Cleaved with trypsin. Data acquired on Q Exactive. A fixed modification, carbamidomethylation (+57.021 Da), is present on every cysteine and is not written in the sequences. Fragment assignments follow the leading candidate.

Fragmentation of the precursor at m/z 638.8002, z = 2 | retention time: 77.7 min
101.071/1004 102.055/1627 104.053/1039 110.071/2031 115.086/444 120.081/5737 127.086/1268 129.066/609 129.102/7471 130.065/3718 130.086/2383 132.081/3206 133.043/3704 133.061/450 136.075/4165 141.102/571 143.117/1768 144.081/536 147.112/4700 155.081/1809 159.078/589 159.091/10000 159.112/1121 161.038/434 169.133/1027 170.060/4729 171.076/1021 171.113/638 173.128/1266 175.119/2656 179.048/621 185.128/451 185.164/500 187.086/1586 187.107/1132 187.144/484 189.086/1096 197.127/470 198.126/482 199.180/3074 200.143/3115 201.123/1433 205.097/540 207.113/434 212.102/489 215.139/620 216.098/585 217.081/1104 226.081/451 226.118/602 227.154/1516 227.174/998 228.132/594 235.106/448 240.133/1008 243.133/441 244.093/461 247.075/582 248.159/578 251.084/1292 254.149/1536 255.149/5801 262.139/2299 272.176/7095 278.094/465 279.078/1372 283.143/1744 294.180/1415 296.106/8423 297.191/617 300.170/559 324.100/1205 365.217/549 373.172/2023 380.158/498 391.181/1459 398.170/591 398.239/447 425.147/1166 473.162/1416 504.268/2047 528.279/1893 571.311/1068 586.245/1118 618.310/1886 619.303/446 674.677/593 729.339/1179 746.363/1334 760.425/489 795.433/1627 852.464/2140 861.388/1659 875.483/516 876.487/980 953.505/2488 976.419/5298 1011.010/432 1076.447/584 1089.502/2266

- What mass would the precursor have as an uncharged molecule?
  In daltons, 1275.586, from (m/z − 1.00728) × 2.

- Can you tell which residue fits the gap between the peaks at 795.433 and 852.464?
  Observed difference: 57.031. Matching residue: glycine (G). Residue mass: 57.021.

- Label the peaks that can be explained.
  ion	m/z
imm. F	120.081
y1-H2O	129.102
y1-NH3	130.086
a1	133.043
imm. Y	136.075
y1	147.112
internal GPG	212.102
y2	294.180
a2	296.106
b2	324.100
y3	365.217
b3	425.147
y4	528.279
y7	795.433
y8	852.464
y9	953.505

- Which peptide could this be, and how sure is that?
  * CYTGPGIYAFK (confidence 90%)
Another precursor seems to contribute: WLDDQNLEDK [z=2] - y2 262.139, b2 300.170, y3 391.181, y4 504.268, y5 618.310, y6 746.363, y7 861.388, y8 976.419, y9 1089.502